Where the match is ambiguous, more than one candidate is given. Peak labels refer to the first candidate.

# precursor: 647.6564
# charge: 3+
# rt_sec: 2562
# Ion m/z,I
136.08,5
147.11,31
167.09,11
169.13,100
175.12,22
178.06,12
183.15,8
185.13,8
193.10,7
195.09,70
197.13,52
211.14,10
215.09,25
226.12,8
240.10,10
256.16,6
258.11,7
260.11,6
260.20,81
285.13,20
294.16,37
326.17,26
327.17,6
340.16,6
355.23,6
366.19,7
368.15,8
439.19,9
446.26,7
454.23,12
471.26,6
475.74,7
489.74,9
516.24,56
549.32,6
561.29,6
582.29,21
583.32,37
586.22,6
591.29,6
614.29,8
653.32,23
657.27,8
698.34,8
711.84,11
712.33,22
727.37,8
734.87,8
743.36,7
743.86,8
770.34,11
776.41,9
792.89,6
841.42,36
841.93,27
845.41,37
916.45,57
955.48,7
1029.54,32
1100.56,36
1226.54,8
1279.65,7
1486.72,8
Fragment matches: 147.11 [y1], 256.16 [internal ALA], 260.11 [b3], 260.20 [y2], 326.17 [internal PVE], 446.26 [y4], 454.23 [internal PVEQ], 561.29 [y15³⁺], 582.29 [internal PVEQQ], 583.32 [y5], 653.32 [internal PVEQQA], 698.34 [y6], 734.87 [y13-NH3²⁺], 743.36 [y13²⁺], 743.86 [y13²⁺+i], 792.89 [y14²⁺], 841.42 [y15²⁺], 845.41 [y7], 916.45 [y8], 1029.54 [y9], 1100.56 [y10]
Ranked matches:
* GAMPVEQQALAFDHADLK (99%)
Modifications: none | Chemical formula: C85H133N23O27S | Monoisotopic mass: 1939.9462 Da | Mass error: +0.6 ppm | Bond coverage: 12 of 17 | Source protein: Aminopeptidase N (CCNA_02281, A0A0H3C9F4)

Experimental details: The sample comes from Caulobacter vibrioides. Peptides were generated by digestion with trypsin. Spectra from Q Exactive Plus, fragmentation method HCD.